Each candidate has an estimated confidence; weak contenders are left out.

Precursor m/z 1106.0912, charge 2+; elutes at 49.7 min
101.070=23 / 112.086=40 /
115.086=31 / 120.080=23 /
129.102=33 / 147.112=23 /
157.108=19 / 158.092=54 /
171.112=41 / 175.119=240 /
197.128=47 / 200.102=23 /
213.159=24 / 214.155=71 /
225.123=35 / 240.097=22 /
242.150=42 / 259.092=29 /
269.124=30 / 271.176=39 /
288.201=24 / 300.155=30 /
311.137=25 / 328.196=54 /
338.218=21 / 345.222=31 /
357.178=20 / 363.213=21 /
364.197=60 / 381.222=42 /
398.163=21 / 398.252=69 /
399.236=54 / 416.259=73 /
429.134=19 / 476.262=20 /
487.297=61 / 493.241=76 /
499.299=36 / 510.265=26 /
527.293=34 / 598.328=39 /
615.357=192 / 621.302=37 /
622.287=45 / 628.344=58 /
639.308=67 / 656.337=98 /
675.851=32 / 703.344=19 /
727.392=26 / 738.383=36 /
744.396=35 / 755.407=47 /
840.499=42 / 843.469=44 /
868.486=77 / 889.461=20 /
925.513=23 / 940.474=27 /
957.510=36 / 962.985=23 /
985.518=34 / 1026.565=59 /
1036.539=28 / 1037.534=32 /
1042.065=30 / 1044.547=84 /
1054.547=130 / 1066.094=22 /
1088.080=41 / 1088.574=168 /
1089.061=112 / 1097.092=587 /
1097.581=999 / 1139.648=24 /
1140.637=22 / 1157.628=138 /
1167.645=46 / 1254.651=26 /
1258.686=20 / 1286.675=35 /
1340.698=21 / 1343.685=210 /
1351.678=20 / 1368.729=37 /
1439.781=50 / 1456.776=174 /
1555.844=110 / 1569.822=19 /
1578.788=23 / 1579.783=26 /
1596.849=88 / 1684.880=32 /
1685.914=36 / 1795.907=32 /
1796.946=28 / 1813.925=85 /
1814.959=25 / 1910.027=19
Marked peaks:
m/z 101.070: a1
m/z 112.086: imm. R-NH3
m/z 157.108: y1-H2O
m/z 158.092: y1-NH3
m/z 171.112: LG internal
m/z 175.119: y1
m/z 200.102: QA internal
m/z 213.159: VL internal
m/z 214.155: a2
m/z 225.123: b2-NH3
m/z 242.150: b2
m/z 259.092: EE internal
m/z 271.176: y2-NH3
m/z 288.201: y2
m/z 300.155: LGE internal
m/z 328.196: y3-NH3
m/z 345.222: y3
m/z 357.178: VEQ internal
m/z 381.222: b3-NH3
m/z 398.252: b3
m/z 399.236: y4-NH3
m/z 416.259: y4
m/z 487.297: y5
m/z 499.299: a4
m/z 510.265: b4-NH3
m/z 527.293: b4
m/z 598.328: y6-NH3
m/z 615.357: y6
m/z 628.344: a5
m/z 639.308: b5-NH3
m/z 656.337: b5
m/z 675.851: b12-H2O++
m/z 738.383: b6-NH3
m/z 744.396: y7
m/z 755.407: b6
m/z 840.499: a7
m/z 843.469: y8
m/z 868.486: b7
m/z 889.461: b16-H2O++
m/z 925.513: b8
m/z 940.474: y9-NH3
m/z 957.510: y9
m/z 985.518: y18++
m/z 1036.539: b9-H2O
m/z 1037.534: b9-NH3
m/z 1042.065: y19++
m/z 1044.547: y10
m/z 1054.547: b9
m/z 1097.092: precursor-H2O++
m/z 1097.581: precursor-NH3++
m/z 1139.648: a10
m/z 1157.628: y11
m/z 1167.645: b10
m/z 1254.651: b11
m/z 1286.675: y12
m/z 1343.685: y13
m/z 1351.678: b12-NH3
m/z 1368.729: b12
m/z 1456.776: y14
m/z 1555.844: y15
m/z 1578.788: b14-H2O
m/z 1579.783: b14-NH3
m/z 1596.849: b14
m/z 1684.880: y16
m/z 1795.907: b16
m/z 1813.925: y17
Suggested sequence: QLREEVLGELSNVEQAAGLR
Certainty: 0.99
Also possible: -
Modifications: none; Intensity explained: 80%; Cleavages seen: 19 of 19; Precursor neutral mass: 2210.168 Da

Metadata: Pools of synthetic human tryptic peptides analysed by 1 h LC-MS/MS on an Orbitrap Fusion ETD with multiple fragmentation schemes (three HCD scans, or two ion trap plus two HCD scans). Conditions of this sample: run type: standard. These are HCD spectra. Origin: chemical peptide synthesis.